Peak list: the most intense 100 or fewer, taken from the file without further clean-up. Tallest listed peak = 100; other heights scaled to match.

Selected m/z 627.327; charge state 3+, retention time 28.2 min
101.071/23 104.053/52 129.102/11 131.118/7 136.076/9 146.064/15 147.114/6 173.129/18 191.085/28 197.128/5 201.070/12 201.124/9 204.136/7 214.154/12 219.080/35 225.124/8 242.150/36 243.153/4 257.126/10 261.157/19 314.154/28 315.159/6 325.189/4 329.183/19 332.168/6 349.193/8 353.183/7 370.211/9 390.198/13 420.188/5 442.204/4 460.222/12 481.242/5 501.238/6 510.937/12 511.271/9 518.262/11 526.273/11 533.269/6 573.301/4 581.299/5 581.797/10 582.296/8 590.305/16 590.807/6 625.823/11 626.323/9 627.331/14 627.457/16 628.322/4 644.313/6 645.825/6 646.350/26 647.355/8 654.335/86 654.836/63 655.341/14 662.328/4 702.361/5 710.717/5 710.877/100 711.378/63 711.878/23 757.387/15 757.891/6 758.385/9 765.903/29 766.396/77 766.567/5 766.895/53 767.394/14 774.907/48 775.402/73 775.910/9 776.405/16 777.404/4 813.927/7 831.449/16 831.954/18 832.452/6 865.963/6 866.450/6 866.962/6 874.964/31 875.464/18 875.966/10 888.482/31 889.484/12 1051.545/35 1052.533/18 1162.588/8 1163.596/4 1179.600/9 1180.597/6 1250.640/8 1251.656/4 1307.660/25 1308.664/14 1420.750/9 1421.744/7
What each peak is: 147.114: y_1+ +K | 204.136: y_2+ +G | 261.157: y_3+ +G | 390.198: y_4+ +E | 518.262: y_5+ +Q | 646.350: y_6+ +K | 775.402: y_7+ +E | 888.482: y_8+ +L | 1051.545: y_9+ +Y | 526.273: y_9++ | 1179.600: y_10+ +Q | 590.305: y_10++ | 1250.640: y_11+ +A | 1307.660: y_12+ +G | 654.335: y_12++ | 1420.750: y_13+ +L | 710.877: y_13++ | 774.907: y_14++ +Q | 831.449: y_15++ +I | 874.964: y_16++ +S | 219.080: b_2+ +MS | 332.168: b_3+ +I | 460.222: b_4+ +Q | 573.301: b_5+ +L | 129.102: y_1-H2O+ | 501.238: y_5-NH3+ | 757.387: y_7-H2O+ | 1162.588: y_10-NH3+ | 581.299: y_10-H2O++ | 581.797: y_10-NH3++ | 645.825: y_12-NH3++ | 702.361: y_13-NH3++ | 765.903: y_14-H2O++ | 766.396: y_14-NH3++ | 865.963: y_16-H2O++ | 866.450: y_16-NH3++ | 201.070: b_2-H2O+ | 314.154: b_3-H2O+ | 191.085: a_2+ | 173.129: internal SI-CO | 201.124: internal SI | 214.154: internal IQ-CO | 242.150: internal IQ | 257.126: internal GAQ | 329.183: internal SIQ | 370.211: internal QLGA | 420.188: internal GAQY | 101.071: imm(Q) | 104.053: imm(M) | 136.076: imm(Y) | 243.153: internal IQ isotope | 315.159: b_3-H2O+ isotope | 582.296: y_10-NH3++ isotope | 590.807: y_10++ isotope | 647.355: y_6+ isotope | 654.836: y_12++ isotope | 655.341: y_12++ 2nd isotope | 711.378: y_13++ isotope | 711.878: y_13++ 2nd isotope | 758.385: y_7-H2O+ isotope | 766.895: y_14-NH3++ isotope | 767.394: y_14-NH3++ 2nd isotope | 776.405: y_7+ isotope | 777.404: y_7+ 2nd isotope | 831.954: y_15++ isotope | 832.452: y_15++ 2nd isotope | 875.464: y_16++ isotope | 875.966: y_16++ 2nd isotope | 889.484: y_8+ isotope | 1163.596: y_10-NH3+ isotope | 1180.597: y_10+ isotope | 1308.664: y_12+ isotope | 1421.744: y_13+ isotope
Peptide matches:
* MSIQLGAQYLEKQEGGK (firm, 99%)
Mods: none
Explained intensity: 87%
Bonds covered: 16 of 16
Neutral mass: 1878.959 Da
Residues the ladder does not order: none

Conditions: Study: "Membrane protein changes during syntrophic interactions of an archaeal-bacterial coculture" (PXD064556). Species listed for the study: Nitratidesulfovibrio vulgaris str. Hildenborough and Methanococcus maripaludis S2. Recorded for this sample: treatment: monoculture; material: whole cells; medium: CCMA medium, anaerobic, 37 °C; time: stationary phase. Digestion of the proteins employed trypsin. Data were collected with HCD fragmentation on Orbitrap Exploris 480.